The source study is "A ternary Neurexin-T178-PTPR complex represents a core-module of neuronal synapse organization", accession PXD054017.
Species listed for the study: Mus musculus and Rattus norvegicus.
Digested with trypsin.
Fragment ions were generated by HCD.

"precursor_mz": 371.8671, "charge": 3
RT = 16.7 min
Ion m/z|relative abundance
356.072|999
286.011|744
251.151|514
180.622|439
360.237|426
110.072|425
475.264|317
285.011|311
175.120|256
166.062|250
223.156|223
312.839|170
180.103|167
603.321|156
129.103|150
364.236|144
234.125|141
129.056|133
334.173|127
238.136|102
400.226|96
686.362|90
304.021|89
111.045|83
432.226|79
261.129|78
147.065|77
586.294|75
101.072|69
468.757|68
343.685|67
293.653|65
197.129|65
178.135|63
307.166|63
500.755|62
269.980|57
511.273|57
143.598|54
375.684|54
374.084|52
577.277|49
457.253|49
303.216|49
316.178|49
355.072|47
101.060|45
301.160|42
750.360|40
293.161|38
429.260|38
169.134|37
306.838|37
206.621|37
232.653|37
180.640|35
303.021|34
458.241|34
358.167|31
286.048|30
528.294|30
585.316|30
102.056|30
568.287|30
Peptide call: IHLM[Oxidation]QN[Deamidated]GKR
How sure: confident
Runners-up: none found
Molecular formula: C46H80N16O14S | Error: +3.1 ppm | Precursor neutral mass: 1112.579 Da | Residues whose order the peaks leave open: none
Fragment assignments: b2 = 251.15 | y3^2+ = 180.62 | y3 = 360.24 | imm H = 110.07 | y4 = 475.26 | y1 = 175.12 | a2 = 223.16 | y5 = 603.32 | b3 = 364.24 | y8^3+ = 334.17 | y4^2+ = 238.14 | y7-CH4SO^2+ = 400.23 | y6-CH4SO = 686.36 | y7^2+ = 432.23 | internal LM[Oxidation] = 261.13 | y5-NH3 = 586.29 | imm Q = 101.07 | y8-CH4SO^2+ = 468.76 | y6-CH4SO^2+ = 343.69 | y5-NH3^2+ = 293.65 | y8^2+ = 500.76 | b4 = 511.27 | y2-NH3^2+ = 143.60 | y6^2+ = 375.68 | y4-H2O = 457.25 | y2 = 303.22 | y6 = 750.36 | y4-NH3 = 458.24